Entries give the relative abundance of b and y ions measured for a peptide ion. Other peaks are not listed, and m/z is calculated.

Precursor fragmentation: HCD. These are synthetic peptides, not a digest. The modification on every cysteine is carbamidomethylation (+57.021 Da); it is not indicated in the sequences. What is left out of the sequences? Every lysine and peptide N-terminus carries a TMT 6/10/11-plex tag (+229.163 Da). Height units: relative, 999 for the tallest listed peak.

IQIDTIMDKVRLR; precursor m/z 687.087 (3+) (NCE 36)
175.119 555 y1
288.203 111 y2
343.254 444 b1
450.819 999 y5++
471.313 222 b2
584.397 111 b3
680.918 999 y9++
699.424 666 b4
800.472 111 b5
859.003 222 y12++
943.071 333 b12++
1159.623 222 b8

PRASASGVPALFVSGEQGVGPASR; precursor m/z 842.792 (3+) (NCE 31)
175.119 83 y1
262.151 42 y2
428.746 62 b7++
430.241 83 y4
478.280 333 b8++
487.262 354 y5
526.806 166 b9++
562.325 791 b10++
572.291 21 y12++
586.331 62 y6
618.867 895 b11++
643.352 250 y7
692.401 812 b12++
741.935 333 b13++
771.411 250 y8
785.451 187 b14++
786.412 187 y16++
856.484 83 b7
878.483 146 b16++
900.453 125 y9
942.512 125 b17++
955.552 708 b8
957.475 520 y10
971.023 104 b18++
1020.557 125 b19++
1044.507 999 y11
1123.642 187 b10
1143.575 437 y12
1176.629 42 b23++
1236.726 208 b11
1290.644 416 y13
1383.795 104 b12
1403.728 83 y14
1474.765 62 y15
1571.818 104 y16

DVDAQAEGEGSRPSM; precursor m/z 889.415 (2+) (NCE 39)
150.058 20 y1
237.090 130 y2
334.143 390 y3
345.197 869 b1
444.266 190 b2
490.244 50 y4
559.292 999 b3
577.276 30 y5
630.330 250 b4
634.298 300 y6
722.847 90 b12++
758.388 350 b5
763.340 20 y7
771.373 10 b13++
814.889 30 b14++
820.362 260 y8
829.425 170 b6
949.404 60 y9
958.468 140 b7
1015.489 60 b8
1020.441 80 y10
1144.532 50 b9
1148.500 40 y11
1201.553 60 b10
1219.537 380 y12
1288.585 10 b11
1334.564 70 y13
1433.633 110 y14